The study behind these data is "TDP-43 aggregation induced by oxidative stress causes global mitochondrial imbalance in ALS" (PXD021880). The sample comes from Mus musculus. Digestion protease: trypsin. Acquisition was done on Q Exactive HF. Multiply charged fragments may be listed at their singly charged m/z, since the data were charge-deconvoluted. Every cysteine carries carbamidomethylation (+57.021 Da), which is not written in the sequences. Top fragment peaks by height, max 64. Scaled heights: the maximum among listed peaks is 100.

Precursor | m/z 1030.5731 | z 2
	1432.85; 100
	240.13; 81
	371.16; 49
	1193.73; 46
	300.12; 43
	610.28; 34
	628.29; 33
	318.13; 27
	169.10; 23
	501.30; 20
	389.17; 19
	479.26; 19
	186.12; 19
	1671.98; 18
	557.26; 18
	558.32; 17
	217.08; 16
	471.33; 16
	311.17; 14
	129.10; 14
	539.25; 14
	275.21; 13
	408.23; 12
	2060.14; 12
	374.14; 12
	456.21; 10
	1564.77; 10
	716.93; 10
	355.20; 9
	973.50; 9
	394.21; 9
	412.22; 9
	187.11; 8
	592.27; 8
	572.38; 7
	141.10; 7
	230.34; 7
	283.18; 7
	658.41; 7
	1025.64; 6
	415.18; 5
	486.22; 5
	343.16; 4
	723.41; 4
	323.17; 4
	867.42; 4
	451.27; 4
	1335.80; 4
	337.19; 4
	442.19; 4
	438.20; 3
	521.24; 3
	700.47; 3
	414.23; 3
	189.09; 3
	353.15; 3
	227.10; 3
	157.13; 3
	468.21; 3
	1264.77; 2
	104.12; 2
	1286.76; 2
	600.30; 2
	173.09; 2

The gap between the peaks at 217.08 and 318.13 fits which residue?
Measured gap 101.05 versus residue mass 101.05: a match to threonine (T).

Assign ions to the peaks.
{"1432.85": "y14", "240.13": "int APA", "371.16": "b4-H2O", "1193.73": "y11", "300.12": "b3-H2O", "610.28": "b7-H2O", "628.29": "b7", "318.13": "b3", "169.10": "int AP", "389.17": "b4", "479.26": "int PAAPAA", "1671.98": "y17", "557.26": "b6", "217.08": "b2", "471.33": "y4", "311.17": "int APAA", "129.10": "y1-H2O", "539.25": "b6-H2O", "275.21": "y2", "408.23": "int PAAPA", "2060.14": "p", "716.93": "y14^2+", "572.38": "y5", "141.10": "int AP-CO", "1025.64": "y9", "486.22": "b5", "867.42": "b10", "1335.80": "y13", "337.19": "int PAAP", "700.47": "y6", "189.09": "a2", "468.21": "b5-H2O", "1264.77": "y12", "600.30": "a7", "173.09": "int TA"}

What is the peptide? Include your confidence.
SETAPAAPAAPAPVEKTPVKK
Estimated probability: 99%

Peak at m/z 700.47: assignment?
At m/z 700.47: y6, corresponding to the last 6 residues (KTPVKK), charge 1+.

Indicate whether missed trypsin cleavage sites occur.
2 missed, following K16 and K20.

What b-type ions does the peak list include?
b2, b3, b4, b5, b6, b7 and b10.